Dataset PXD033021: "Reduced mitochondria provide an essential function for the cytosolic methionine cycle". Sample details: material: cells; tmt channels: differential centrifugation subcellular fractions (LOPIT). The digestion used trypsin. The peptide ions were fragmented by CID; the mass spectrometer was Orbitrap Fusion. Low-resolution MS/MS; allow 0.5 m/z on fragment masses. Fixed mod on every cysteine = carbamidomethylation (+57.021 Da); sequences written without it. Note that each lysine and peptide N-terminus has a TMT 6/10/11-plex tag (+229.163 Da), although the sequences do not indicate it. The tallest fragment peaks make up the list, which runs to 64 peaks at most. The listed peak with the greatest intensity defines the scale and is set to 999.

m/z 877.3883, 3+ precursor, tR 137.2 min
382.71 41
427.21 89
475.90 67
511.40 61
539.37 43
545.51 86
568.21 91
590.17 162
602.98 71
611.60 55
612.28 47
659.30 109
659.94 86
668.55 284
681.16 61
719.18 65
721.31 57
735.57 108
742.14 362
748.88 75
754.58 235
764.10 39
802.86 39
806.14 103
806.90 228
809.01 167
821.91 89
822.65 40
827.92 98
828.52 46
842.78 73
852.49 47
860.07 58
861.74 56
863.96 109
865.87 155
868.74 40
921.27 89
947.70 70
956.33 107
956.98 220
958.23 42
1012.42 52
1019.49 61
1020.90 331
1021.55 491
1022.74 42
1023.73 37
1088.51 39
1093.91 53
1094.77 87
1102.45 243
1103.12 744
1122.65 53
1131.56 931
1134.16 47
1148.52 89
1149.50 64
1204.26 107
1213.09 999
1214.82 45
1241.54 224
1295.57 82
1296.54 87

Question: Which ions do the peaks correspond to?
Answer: 427.21 y4; 590.17 y5; 719.18 y6; 1019.49 y9; 1148.52 y10; 1295.57 y11; 539.37 b3; 382.71 b6(2+); 475.90 b7(2+); 1021.55 b8; 668.55 b11(2+); 742.14 b12(2+); 863.96 b14(2+); 921.27 b15(2+); 956.33 b16(2+); 1020.90 b17(2+); 1102.45 b18(2+); 1241.54 b21(2+); 659.30 b11-18(2+); 568.21 b9(2+) or a4; 1022.74 b8 13C; 1149.50 y10 13C

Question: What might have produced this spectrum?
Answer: DGHGPAWANSLFEDNAEYGYGM, probability 0.99

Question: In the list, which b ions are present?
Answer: b3, b6, b7, b8, b11, b12, b14, b15, b16, b17, b18 and b21.

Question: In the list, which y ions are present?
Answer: y4, y5, y6, y9, y10 and y11.

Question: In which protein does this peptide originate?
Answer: pyruvate dehydrogenase (NADP(+)) (B0F472), residues 864 to 885; it is shared, with other genes numbering 1.

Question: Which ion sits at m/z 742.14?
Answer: The peak at m/z 742.14 is assigned to b12(2+), which represents the first 12 residues (DGHGPAWANSLF), charge 2+.